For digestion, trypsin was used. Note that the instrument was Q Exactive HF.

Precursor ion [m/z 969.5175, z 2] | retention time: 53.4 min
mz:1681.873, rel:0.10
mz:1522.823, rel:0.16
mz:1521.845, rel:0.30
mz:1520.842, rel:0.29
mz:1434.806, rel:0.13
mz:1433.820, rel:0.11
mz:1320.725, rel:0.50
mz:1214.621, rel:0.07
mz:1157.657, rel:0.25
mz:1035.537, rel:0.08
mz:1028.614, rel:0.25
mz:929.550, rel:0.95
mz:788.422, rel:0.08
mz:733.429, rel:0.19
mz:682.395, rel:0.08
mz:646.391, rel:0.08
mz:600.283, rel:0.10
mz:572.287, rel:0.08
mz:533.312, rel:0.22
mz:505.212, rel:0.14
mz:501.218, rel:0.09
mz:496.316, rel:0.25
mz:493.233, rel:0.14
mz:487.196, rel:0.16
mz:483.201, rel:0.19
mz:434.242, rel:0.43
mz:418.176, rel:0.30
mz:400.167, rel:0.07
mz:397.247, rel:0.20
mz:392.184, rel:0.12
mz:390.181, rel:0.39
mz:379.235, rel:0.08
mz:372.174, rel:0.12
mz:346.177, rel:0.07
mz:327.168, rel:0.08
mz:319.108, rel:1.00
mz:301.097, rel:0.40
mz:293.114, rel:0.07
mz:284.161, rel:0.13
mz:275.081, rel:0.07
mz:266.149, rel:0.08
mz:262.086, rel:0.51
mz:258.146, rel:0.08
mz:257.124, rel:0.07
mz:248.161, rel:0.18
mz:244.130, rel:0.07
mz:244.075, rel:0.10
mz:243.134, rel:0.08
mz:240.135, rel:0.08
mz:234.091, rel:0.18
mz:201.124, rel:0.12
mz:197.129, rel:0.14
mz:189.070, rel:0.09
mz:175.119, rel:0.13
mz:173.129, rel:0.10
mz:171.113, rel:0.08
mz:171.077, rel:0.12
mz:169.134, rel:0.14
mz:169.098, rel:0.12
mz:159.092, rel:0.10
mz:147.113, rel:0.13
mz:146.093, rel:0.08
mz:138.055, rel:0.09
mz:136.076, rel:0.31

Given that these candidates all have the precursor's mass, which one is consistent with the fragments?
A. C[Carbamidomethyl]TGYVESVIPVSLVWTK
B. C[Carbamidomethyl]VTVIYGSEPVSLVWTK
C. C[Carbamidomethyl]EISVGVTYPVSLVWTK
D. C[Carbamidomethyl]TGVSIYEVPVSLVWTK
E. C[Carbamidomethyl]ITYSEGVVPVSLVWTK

D; C[Carbamidomethyl]TGVSIYEVPVSLVWTK.

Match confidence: near certain
Fragment annotation:
y(1) 147.113
y(2) 248.161
y(3) 434.242
y(4) 533.312
y(5) 646.391
y(6) 733.429
y(8) 929.550
y(9) 1028.614
y(10) 1157.657
y(11) 1320.725
y(12) 1433.820
y(13) 1520.842
b(2) 262.086
b(3) 319.108
b(4) 418.176
b(5) 505.212
b(2)-18 244.075
b(3)-18 301.097
b(4)-18 400.167
b(5)-18 487.196
b(6)-18 600.283
a(2) 234.091
a(4) 390.181
internal VP-28 169.134
internal SI-28 173.129
internal VP 197.129
internal SI 201.124
internal TGV-18 240.135
internal GVS 244.130
internal TGV 258.146
internal PVS-18 266.149
internal PVS 284.161
internal YE 293.114
internal YEV 392.184
internal PVSL 397.247
internal SIYE 493.233
internal PVSLV 496.316
internal PVSLVW 682.395
imm Y 136.076
imm W 159.092
y(13) iso1 1521.845